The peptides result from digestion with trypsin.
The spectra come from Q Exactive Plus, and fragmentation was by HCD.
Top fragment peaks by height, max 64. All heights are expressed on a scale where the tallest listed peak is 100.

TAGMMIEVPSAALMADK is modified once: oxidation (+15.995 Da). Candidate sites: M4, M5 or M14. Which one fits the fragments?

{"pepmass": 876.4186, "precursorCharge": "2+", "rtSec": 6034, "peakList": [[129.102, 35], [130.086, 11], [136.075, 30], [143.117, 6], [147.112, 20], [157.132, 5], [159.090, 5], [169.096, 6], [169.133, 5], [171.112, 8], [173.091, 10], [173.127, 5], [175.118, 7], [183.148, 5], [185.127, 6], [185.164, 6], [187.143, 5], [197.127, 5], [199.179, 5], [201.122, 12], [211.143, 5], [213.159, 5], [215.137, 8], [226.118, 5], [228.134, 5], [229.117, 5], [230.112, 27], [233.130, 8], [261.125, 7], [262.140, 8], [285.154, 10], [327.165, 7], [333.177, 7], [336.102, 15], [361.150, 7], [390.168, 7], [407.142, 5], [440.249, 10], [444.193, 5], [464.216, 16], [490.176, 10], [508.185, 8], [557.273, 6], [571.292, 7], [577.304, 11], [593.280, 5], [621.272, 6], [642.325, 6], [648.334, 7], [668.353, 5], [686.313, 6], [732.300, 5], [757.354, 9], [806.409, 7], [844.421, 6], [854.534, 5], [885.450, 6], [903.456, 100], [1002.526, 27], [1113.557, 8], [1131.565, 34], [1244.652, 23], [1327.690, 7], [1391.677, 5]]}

With the modification at M5, the peptide reads TAGMM(+15.99)IEVPSAALMADK. ion(s): b(4) at 361.150 and y(13) at 1391.677 | fits: M5 | does not fit: M4. The ions y(9) at 903.456, y(10) at 1002.526 and y(11) at 1131.565 fit M5 and not M14.

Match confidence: secure
Annotation: 147.112 is y(1), 262.140 is y(2), 333.177 is y(3), 464.216 is y(4), 577.304 is y(5), 648.334 is y(6), 806.409 is y(8), 903.456 is y(9), 1002.526 is y(10), 1131.565 is y(11), 1244.652 is y(12), 1391.677 is y(13), 173.091 is b(2), 230.112 is b(3), 361.150 is b(4), 508.185 is b(5), 621.272 is b(6), 129.102 is y(1)-H2O, 130.086 is y(1)-NH3, 885.450 is y(9)-H2O, 1113.557 is y(11)-H2O, 557.273 is y(11)-H2O 2+, 1327.690 is y(13)-CH4SO, 490.176 is b(5)-H2O, 686.313 is b(7)-CH4SO, 732.300 is b(7)-H2O, 593.280 is a(6), 844.421 is parent-CH4SO 2+, 157.132 is AL-CO internal, 169.133 is VP-CO internal, 185.127 is AL internal, 197.127 is VP internal, 201.122 is EV-CO internal, 229.117 is EV internal, 233.130 is M(+15.99)I-CO internal, 261.125 is M(+15.99)I internal, 327.165 is PSAA internal, 336.102 is GMM(+15.99) internal, 390.168 is M(+15.99)IE internal, 407.142 is AGMM(+15.99) internal, 440.249 is PSAAL internal, 571.292 is PSAALM internal